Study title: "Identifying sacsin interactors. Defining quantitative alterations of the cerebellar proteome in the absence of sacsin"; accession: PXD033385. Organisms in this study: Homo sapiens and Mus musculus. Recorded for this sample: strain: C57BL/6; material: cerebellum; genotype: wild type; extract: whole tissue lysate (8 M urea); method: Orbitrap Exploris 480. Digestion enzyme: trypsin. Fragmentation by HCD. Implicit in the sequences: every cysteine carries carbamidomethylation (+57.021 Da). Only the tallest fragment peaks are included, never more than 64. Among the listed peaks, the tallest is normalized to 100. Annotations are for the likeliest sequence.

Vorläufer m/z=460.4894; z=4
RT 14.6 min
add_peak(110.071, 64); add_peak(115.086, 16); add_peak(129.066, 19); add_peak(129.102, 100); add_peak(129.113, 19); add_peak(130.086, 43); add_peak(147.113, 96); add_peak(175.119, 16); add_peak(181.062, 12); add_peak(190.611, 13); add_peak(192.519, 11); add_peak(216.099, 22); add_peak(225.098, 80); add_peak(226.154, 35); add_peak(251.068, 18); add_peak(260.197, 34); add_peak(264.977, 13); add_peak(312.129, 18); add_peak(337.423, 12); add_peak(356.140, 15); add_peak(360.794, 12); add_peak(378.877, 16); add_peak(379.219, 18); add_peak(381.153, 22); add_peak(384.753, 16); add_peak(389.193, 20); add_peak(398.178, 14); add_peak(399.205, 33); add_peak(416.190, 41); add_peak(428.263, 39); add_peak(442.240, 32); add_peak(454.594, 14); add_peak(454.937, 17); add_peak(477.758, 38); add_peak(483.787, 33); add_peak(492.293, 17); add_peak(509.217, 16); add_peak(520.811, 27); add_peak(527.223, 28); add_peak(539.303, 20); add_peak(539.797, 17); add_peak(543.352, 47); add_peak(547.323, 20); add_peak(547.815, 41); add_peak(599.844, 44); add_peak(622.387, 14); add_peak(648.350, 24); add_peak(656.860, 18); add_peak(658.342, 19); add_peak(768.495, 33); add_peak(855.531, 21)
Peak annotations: [(129.102, "y1-H2O"), (147.113, "y1"), (225.098, "b2"), (110.071, "immonium H"), (543.352, "y5"), (599.844, "y11^2"), (130.086, "y1-NH3"), (547.815, "y10-NH3^2"), (428.263, "y8^2"), (226.154, "internal PK"), (260.197, "y2"), (483.787, "y9-NH3^2"), (768.495, "y7"), (527.223, "b5"), (648.350, "y12-NH3^2"), (381.153, "b4-H2O"), (216.099, "internal SQ"), (855.531, "y8"), (547.323, "y10-H2O^2"), (656.860, "y12^2"), (312.129, "b3"), (492.293, "y9^2"), (509.217, "b5-H2O"), (384.753, "y7^2"), (356.140, "b7-NH3^2")]
Candidate: SHSSQNSQQSPKPSVIK (prob. 99%)
PTMs: none
Formula: C76H127N25O28
Monoisotopic mass: 1837.9282 Da
Share of listed intensity explained: 65%
Taxon: Mus musculus
Order taken from the database: S1-H2, S4-Q5, S7-Q8, P11-K12, P13-V15